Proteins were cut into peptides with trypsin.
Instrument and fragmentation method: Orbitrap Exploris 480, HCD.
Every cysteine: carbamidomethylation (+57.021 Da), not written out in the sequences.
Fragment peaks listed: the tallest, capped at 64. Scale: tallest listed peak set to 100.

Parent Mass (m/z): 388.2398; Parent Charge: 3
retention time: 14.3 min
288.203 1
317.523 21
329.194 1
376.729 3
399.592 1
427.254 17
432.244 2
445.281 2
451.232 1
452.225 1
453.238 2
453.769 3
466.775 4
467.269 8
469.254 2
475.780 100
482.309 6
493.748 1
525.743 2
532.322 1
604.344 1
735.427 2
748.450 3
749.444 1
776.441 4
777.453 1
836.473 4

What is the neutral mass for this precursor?
Neutral mass = 3 × (m/z − 1.00728) = 1161.698 Da.

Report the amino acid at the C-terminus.
Arginine, written R.

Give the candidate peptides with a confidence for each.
{"VIPTNRPPIR": 0.99}

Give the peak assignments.
288.203 → y2
482.309 → y4
376.729 → y6^2
427.254 → y7^2
475.780 → y8^2
317.523 → y8^3
532.322 → y9^2
735.427 → y6-NH3
836.473 → y7-NH3
466.775 → y8-H2O^2
467.269 → y8-NH3^2
469.254 → int(PTNR)